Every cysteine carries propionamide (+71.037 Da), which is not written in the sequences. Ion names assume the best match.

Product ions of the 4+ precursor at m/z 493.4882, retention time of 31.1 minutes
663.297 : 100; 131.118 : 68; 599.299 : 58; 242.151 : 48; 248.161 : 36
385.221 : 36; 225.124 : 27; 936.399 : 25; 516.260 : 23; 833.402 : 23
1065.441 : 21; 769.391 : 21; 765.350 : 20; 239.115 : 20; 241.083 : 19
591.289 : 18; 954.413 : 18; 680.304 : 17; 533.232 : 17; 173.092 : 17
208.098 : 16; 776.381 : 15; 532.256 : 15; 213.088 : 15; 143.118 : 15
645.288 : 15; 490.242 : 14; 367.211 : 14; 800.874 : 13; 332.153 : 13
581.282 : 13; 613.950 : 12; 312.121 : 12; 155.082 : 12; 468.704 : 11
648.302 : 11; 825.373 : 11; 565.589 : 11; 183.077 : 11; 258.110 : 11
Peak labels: 225.124 b2-NH3, 239.115 internal HT, 242.151 b2, 248.161 y2, 258.110 internal QE, 332.153 y5++, 367.211 y3-H2O, 385.221 y3, 532.256 y4, 599.299 y5-CH4SO, 645.288 y5-H2O, 648.302 y11-CH4SO++, 663.297 y5, 680.304 y11++, 765.350 y13++, 776.381 y6, 800.874 y14++, 833.402 y7
Best candidate: LQEAGIHTCNGLMM(ox)HTK (prob. 60%) or LQEAGIHTCNGLM(ox)MHTK (prob. 35%)
Observed mass: 1969.924 Da

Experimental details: Sample details: organism: Arabidopsis thaliana; material: recombinant DMC1 protein purified from Escherichia coli; treatment: in vitro ubiquitination assay. The enzyme used for digestion was trypsin. Spectrometer: Orbitrap Fusion Lumos.